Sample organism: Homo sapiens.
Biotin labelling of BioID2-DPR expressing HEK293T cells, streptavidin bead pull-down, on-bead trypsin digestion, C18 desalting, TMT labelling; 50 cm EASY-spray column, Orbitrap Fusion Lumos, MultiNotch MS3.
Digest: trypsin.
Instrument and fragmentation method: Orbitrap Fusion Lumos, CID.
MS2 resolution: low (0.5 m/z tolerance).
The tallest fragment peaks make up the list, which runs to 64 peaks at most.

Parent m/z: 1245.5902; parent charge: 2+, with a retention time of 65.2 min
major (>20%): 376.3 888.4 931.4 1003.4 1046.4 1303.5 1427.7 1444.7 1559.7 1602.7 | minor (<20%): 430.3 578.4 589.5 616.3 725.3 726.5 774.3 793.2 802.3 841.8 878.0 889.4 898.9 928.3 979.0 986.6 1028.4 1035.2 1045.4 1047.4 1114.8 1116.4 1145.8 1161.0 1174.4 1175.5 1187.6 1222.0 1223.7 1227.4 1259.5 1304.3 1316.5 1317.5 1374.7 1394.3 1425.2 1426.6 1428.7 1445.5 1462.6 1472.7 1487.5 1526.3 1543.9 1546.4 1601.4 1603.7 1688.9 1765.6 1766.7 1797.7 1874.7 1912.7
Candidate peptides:
  [TMT6plex]-AEGEWEDQEALDYFSDK[TMT6plex] (prob. 99%)
Formula: C105[13C]8H162N22[15N]2O39; Error: +0.7 ppm; Matched intensity: 84%; Bonds covered: 13 of 16; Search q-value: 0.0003; Residues whose order the peaks leave open: A1-E2, G3-E4, S15-D16
Labelled peaks: 376.3 is y1, 430.3 is b2, 578.4 is y3, 616.3 is b4, 725.3 is y4, 774.3 is a5, 802.3 is b5, 888.4 is y5, 889.4 is y5 13C, 931.4 is b6, 986.6 is y6-NH3, 1003.4 is y6, 1028.4 is b7-H2O, 1046.4 is b7, 1047.4 is b7 13C, 1116.4 is y7, 1174.4 is b8, 1175.5 is b8 13C, 1187.6 is y8, 1303.5 is b9, 1304.3 is b9 13C, 1316.5 is y9, 1317.5 is y9 13C, 1374.7 is b10, 1426.6 is y10-H2O, 1427.7 is y10-NH3, 1428.7 is y10-NH3 13C, 1444.7 is y10, 1445.5 is y10 13C, 1487.5 is b11, 1559.7 is y11, 1602.7 is b12, 1603.7 is b12 13C, 1688.9 is y12, 1765.6 is b13, 1874.7 is y13, 1912.7 is b14